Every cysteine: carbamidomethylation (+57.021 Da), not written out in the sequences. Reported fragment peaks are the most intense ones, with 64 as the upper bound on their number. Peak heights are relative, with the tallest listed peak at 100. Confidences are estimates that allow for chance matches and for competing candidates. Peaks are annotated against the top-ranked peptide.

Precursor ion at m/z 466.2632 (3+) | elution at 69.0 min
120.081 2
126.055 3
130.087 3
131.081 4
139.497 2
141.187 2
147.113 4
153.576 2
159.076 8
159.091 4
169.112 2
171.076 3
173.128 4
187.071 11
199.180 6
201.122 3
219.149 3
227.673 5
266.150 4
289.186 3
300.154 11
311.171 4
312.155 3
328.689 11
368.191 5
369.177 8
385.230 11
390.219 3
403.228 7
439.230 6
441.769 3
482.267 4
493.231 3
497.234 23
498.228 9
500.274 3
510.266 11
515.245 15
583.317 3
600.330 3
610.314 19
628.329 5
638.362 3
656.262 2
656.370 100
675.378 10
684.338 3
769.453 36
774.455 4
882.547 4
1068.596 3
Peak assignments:
y1 +K 147.113
y3 +AA 289.186
y4 +N 403.228
y7 +GT[Dehydrated]L 656.370
y7^2 328.689
y8 +I 769.453
y8^2 385.230
y9^2 +L 441.769
y11 +GE 1068.596
b5 515.245
b6 +L 628.329
y1-NH3 130.087
y2-NH3 201.122
y7-H2O 638.362
b3-H2O 311.171
b3-NH3 312.155
b4-H2O 368.191
b4-NH3 369.177
b5-H2O 497.234
b6-H2O 610.314
a6 600.330
internal-GE-CO 159.076
internal-GE 187.071
internal-LGE 300.154
Match: QSLGELIGT[Dehydrated]LNAAK, high
Elemental formula: C61H105N17O20 | Calculated monoisotopic mass: 1395.7722 Da | Mass error: -3.2 ppm | Explained intensity: 73% | Bond coverage: 7 of 13 | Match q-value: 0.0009 | From protein: Triosephosphate isomerase (TPI1, P60174) | Residues: 20-33 | Species: Homo sapiens | Measured neutral mass: 1395.768 Da | Order not fixed by the main ion series: Q1-L3, G4-E5, G8-L10

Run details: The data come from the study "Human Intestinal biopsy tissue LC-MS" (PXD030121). The analysed material came from Homo sapiens. Conditions of this sample: material: colon biopsy tissue; clinical group: severe ulcerative colitis; treatment: none (no infliximab history). Digested with trypsin. Acquisition details: instrument Orbitrap Exploris 480, fragmentation HCD.